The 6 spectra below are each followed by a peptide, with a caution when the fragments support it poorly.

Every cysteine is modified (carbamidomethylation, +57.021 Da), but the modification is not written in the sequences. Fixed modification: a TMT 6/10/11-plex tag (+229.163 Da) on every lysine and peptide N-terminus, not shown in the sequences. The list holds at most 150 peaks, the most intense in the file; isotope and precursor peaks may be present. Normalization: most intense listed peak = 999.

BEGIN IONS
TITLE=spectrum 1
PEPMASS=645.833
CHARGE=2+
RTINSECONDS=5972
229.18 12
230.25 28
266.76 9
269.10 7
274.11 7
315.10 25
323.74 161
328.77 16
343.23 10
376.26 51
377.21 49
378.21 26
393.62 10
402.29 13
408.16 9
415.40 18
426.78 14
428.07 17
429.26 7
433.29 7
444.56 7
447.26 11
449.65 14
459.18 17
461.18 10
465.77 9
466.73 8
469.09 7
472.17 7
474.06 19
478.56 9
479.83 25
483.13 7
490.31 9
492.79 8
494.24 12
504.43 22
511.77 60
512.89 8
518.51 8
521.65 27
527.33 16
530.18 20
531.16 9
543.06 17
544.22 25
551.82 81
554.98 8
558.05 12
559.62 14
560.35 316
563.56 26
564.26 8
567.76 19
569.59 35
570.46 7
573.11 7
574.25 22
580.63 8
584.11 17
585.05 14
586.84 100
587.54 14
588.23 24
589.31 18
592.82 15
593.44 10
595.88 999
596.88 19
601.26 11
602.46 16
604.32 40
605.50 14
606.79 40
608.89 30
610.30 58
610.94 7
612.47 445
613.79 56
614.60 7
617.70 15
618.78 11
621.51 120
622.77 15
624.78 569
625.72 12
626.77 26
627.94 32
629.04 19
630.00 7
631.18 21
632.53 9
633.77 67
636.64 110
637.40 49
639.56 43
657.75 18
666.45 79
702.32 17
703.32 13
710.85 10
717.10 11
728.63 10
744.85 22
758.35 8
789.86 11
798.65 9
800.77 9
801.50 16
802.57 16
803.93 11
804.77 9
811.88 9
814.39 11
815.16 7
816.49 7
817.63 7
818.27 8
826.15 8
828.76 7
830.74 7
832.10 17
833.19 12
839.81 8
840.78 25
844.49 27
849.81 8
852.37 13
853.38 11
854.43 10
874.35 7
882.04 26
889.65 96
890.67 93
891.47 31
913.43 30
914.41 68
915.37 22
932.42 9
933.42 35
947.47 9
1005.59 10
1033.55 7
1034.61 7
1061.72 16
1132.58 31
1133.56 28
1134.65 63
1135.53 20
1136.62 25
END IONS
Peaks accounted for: none made
Candidate: unidentified

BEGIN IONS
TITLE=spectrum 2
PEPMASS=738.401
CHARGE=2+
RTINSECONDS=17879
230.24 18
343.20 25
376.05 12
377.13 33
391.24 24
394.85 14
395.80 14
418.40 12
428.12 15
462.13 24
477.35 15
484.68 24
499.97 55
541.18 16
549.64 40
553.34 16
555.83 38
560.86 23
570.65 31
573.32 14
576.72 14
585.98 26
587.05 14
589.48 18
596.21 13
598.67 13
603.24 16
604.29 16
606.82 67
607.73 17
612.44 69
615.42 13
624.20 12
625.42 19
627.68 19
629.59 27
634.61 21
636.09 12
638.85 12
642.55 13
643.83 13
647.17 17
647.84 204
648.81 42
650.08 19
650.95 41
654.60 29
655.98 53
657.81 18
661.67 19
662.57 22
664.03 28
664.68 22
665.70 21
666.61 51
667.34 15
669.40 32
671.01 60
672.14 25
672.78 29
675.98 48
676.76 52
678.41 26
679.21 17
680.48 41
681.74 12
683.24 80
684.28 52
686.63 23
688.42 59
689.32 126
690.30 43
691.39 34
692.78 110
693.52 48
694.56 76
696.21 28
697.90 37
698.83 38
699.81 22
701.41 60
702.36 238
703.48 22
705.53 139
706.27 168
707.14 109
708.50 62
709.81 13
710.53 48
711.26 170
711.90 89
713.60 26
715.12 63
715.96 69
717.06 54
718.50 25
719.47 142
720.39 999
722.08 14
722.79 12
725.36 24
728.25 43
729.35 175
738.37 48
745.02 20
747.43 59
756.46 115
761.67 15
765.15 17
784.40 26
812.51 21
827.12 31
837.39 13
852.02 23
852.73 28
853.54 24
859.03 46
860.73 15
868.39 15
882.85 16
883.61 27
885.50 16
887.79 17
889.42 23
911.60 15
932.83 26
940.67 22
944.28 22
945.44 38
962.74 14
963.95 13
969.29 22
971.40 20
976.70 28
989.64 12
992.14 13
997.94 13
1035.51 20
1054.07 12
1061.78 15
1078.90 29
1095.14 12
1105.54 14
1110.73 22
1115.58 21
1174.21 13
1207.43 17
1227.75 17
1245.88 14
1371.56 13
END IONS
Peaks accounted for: none made
Candidate: none found

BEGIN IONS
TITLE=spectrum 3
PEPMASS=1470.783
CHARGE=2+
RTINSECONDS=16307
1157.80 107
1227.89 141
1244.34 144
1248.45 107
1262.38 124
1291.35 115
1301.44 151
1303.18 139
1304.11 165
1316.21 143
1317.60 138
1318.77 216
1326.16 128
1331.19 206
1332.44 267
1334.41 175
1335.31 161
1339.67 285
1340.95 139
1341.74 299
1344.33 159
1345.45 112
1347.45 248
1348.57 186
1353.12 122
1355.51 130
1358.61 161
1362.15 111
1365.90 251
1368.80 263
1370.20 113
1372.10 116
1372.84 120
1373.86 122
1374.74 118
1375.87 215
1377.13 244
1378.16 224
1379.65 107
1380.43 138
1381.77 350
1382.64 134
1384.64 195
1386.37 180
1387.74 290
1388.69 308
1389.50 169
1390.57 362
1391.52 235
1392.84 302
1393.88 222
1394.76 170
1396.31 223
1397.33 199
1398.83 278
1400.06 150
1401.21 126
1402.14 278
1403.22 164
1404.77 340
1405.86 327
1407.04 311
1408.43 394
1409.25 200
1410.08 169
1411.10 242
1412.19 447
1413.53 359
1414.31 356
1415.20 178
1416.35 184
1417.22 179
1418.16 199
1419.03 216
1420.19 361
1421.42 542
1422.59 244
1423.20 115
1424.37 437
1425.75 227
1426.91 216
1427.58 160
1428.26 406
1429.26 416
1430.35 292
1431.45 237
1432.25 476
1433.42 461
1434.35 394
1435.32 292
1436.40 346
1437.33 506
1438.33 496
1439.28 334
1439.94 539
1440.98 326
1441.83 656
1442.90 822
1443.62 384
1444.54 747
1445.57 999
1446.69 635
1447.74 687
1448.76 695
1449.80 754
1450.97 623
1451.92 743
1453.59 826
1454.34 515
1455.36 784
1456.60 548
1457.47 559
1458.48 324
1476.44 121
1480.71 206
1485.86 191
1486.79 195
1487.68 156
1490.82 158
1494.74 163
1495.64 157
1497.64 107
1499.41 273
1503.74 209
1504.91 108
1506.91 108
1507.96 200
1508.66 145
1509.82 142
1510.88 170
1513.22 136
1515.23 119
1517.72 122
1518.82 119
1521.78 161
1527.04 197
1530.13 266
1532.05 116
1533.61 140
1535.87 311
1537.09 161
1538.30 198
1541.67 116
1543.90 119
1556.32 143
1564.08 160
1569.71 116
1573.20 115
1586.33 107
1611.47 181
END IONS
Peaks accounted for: none made
Candidate: none found

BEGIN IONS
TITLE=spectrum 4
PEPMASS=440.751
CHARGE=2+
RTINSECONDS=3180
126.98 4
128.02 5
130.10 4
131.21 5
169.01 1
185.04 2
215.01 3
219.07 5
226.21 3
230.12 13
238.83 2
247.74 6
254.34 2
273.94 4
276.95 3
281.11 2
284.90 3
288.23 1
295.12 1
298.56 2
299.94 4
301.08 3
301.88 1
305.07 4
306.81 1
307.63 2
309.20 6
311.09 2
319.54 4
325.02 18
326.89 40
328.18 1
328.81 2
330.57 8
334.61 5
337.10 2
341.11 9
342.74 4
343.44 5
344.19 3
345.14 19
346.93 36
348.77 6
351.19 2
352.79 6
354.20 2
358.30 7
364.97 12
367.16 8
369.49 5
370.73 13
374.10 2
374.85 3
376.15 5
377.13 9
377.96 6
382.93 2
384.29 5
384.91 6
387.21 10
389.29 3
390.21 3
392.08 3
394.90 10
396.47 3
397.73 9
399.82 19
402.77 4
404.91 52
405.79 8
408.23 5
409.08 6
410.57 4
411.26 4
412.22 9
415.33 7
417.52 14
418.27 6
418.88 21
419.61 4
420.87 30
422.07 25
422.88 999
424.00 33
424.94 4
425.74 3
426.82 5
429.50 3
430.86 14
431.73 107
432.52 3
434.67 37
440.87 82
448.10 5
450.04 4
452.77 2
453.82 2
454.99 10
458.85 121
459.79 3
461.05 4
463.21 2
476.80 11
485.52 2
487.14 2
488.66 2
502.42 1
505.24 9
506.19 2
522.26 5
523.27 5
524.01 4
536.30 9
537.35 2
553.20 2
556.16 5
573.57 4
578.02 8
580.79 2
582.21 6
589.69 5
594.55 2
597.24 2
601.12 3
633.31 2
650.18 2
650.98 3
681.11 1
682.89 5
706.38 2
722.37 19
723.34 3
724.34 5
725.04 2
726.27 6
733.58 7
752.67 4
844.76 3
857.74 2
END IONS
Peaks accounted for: none made
Candidate: unknown

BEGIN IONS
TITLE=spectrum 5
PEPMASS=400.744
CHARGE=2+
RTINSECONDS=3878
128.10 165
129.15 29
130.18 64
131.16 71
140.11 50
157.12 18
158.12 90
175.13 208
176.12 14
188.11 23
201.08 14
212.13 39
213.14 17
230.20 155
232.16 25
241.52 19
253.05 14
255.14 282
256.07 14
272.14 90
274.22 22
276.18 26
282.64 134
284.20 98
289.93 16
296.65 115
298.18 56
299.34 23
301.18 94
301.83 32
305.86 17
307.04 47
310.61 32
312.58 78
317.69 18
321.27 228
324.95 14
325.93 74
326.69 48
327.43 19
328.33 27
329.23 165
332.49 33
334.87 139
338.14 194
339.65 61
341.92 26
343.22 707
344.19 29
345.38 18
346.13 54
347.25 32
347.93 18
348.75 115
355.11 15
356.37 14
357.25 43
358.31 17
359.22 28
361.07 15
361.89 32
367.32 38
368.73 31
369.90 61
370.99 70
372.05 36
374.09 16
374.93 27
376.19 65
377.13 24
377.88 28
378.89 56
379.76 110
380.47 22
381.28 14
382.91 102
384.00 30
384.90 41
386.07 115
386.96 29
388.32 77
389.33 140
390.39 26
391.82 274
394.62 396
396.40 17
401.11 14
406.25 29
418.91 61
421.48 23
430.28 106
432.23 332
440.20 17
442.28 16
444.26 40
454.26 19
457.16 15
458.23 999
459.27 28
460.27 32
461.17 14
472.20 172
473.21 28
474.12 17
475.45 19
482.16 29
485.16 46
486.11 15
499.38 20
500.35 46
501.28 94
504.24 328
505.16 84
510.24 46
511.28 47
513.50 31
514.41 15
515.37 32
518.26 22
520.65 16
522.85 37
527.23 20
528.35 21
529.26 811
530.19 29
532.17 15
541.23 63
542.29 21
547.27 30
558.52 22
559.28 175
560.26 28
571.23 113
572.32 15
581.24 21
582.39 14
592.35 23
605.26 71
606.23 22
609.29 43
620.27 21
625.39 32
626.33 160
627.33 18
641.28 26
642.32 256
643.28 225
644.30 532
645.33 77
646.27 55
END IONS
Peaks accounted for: none made
Candidate: none found

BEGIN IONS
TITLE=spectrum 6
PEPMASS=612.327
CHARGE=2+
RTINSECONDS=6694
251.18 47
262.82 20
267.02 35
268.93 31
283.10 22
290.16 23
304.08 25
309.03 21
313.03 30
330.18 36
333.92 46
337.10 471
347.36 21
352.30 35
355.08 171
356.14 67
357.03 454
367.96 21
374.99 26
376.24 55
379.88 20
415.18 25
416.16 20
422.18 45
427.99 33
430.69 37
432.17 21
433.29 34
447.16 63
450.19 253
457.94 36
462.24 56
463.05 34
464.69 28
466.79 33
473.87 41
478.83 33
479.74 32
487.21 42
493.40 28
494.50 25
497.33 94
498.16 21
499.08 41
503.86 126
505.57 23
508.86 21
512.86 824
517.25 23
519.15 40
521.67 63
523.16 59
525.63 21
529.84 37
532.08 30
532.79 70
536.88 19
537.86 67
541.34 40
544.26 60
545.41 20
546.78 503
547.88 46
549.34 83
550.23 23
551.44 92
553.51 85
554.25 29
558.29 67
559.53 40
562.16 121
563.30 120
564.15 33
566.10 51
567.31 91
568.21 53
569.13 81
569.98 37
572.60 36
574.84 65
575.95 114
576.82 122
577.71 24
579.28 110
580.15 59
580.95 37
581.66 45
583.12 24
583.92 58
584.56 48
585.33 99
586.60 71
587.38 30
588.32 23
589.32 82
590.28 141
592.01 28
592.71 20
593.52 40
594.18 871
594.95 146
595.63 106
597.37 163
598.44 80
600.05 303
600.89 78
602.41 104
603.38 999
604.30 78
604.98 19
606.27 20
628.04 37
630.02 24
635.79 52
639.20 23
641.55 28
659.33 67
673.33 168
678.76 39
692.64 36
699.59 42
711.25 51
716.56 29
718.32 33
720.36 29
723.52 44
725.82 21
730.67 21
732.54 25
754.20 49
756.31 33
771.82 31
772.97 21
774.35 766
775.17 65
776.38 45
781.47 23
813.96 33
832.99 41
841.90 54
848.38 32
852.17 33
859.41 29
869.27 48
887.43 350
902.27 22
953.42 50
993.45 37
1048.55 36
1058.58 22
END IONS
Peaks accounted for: none made
Candidate: unassigned

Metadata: Species of origin: Rattus norvegicus. The sample: strain: Han Wistar (RjHan:WI); time: 12 weeks on diet; diet: CDAA and CSAA animals mixed in one TMT plex. Peptides were generated by digestion with trypsin. Instrument and fragmentation method: Orbitrap Fusion Lumos, CID. Fragment m/z values are accurate only to about 0.5.